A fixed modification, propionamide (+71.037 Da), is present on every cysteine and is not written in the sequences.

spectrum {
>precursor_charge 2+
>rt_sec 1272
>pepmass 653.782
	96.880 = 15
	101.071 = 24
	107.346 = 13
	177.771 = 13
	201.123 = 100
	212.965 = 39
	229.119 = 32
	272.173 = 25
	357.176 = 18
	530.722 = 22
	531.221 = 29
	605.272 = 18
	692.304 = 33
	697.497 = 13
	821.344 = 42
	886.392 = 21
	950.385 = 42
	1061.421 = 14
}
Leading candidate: DIQEESGM[Oxidation]EPR
Confidence: almost certain
PTMs: oxidation on M8 | Matched intensity: 82% | Backbone bonds with an ion: 6 of 10 | Protein's organism: Bos taurus | Residues the ladder does not order: D1-I2, G7-E9, P10-R11
Annotated peaks: 101.071: imm Q, 201.123: a2, 229.119: b2, 272.173: y2, 357.176: b3, 530.722: y9-H2O 2+, 531.221: y4-NH3, 605.272: y5, 692.304: y6, 821.344: y7, 886.392: y8-CH4SO, 950.385: y8, 1061.421: y9-NH3

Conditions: Sampled organism(s): Bos taurus. Sample details: strain: German Holstein; material: kidney cortex and medulla; medium: total mixed ration, 15% crude protein. The proteins were cleaved with trypsin. The spectra were recorded on Q Exactive HF.